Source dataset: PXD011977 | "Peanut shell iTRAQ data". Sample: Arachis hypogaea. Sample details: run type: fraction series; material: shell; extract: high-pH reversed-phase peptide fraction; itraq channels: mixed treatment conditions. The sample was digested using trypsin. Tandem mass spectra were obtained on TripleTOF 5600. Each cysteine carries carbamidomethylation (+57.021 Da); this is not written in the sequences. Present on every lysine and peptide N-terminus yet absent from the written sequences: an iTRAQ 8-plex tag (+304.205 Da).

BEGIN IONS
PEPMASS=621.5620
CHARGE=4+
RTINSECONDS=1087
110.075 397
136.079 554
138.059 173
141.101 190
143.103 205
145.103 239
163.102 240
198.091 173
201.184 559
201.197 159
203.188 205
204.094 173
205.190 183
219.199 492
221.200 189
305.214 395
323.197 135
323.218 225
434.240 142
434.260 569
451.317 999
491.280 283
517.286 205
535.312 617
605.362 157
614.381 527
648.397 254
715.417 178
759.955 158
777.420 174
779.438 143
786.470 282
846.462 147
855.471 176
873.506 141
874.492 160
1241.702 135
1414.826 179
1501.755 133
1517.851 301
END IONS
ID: ETIESM(+15.99)DEQNLSATYK
How sure: very strong
Other contenders: n/a
Modifications: oxidation on M6
Chemical formula: C91[13C]14H171N25[15N]2O39S
Precursor mass error: -6.8 ppm
Explained intensity: 41%
Bonds covered: 9 of 15
Source protein: Bet v I/Major latex protein domain-containing protein (Ahy_A08g040421, A0A445BZ50)
Position in protein: 72-87
Taxon: Arachis hypogaea
Precursor neutral mass: 2482.219 Da
Assigned peaks:
451.32 y1
614.38 y2
715.42 y3
786.47 y4
873.51 y5
434.26 b1
535.31 b2
648.40 b3
777.42 b4
517.29 b2-H2O
846.46 b5-H2O
305.21 tag ion